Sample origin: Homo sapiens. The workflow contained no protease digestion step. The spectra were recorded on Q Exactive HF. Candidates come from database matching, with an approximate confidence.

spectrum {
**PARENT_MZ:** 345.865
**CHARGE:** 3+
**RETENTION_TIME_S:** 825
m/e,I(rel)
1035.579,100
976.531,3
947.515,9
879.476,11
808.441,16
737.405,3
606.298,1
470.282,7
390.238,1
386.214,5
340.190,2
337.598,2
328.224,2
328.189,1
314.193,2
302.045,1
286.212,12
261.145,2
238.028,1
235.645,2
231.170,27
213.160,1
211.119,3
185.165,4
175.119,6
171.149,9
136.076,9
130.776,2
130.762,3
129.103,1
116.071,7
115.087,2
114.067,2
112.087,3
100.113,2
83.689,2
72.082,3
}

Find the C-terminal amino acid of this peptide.
That is arginine (R).

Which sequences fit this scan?
  ARASYGVRR | high, 99%

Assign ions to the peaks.
72.082 = V immonium | 112.087 = R-NH3 immonium | 136.076 = Y immonium | 175.119 = y1 | 211.119 = b2-NH3 | 235.645 = y4-NH3(2+) | 314.193 = y2-NH3 | 340.190 = precursor-NH3(3+) | 386.214 = b4 | 470.282 = y4-NH3 | 606.298 = b6 | 737.405 = y6 | 808.441 = y7 | 947.515 = y8-NH3 | 1035.579 = precursor

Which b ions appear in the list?
b4 and b6.

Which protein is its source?
Heterogeneous nuclear ribonucleoprotein U-like protein 1 (HNRNPUL1, Q9BUJ2), residues 246 to 254.

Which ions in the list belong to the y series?
y1, y6 and y7.

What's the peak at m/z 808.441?
The peak at m/z 808.441 belongs to y7, i.e. the last 7 residues (ASYGVRR), charge 1+.